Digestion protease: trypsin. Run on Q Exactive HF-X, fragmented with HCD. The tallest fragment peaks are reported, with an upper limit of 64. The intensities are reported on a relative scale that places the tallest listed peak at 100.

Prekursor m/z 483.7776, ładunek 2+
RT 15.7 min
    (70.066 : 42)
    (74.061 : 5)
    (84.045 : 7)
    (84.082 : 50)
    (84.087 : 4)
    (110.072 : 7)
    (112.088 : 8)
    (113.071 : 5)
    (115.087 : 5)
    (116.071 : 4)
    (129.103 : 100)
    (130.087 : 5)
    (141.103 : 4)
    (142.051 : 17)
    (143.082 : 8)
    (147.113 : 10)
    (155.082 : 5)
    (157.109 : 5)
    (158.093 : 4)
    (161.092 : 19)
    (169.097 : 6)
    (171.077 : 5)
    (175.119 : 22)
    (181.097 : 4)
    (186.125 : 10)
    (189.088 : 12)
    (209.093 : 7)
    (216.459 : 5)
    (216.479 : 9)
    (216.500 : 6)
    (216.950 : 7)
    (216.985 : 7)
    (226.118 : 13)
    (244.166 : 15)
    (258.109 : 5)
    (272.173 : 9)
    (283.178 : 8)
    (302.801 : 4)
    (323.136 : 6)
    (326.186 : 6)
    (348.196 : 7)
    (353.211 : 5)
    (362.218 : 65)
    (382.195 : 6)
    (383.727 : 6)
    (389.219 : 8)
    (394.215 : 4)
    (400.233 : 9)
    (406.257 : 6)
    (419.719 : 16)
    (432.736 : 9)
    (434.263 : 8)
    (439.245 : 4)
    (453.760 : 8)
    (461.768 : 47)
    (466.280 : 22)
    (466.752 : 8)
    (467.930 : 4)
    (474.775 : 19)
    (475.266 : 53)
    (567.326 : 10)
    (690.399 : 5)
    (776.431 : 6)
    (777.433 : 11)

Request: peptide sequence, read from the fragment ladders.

Precursor at m/z 483.7776 and 2+, hence neutral mass 965.541 Da.

y series from the C-terminal end, starting value H2O + H+ (19.018):
y1 175.119: +156.101 = R
y2 272.173: +97.054 = P
y4 466.280: +194.107 = possibly P + P
y5 567.326: +101.046 = T
From the final y ion to the whole peptide (MH+): 399.22 = a gap of unknown composition

Partial sequence: [399.22]T[194.107]PR.

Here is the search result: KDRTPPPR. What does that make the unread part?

KDR accounts for the 399.22 gap (calc. 399.223).
PP accounts for the 194.107 gap (calc. 194.106).
Peptide mass: 965.541 Da (calculated).

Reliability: 0.99
Assigned peaks: 70.066 [imm P], 74.061 [imm T], 84.082 [imm K-NH3], 112.088 [imm R-NH3], 157.109 [y1-H2O], 158.093 [y1-NH3], 175.119 [y1], 226.118 [b2-H2O], 272.173 [y2], 348.196 [b6++], 353.211 [y6-H2O++], 362.218 [y6++], 400.233 [b3], 466.280 [y4], 474.775 [p-H2O++], 475.266 [p-NH3++], 567.326 [y5]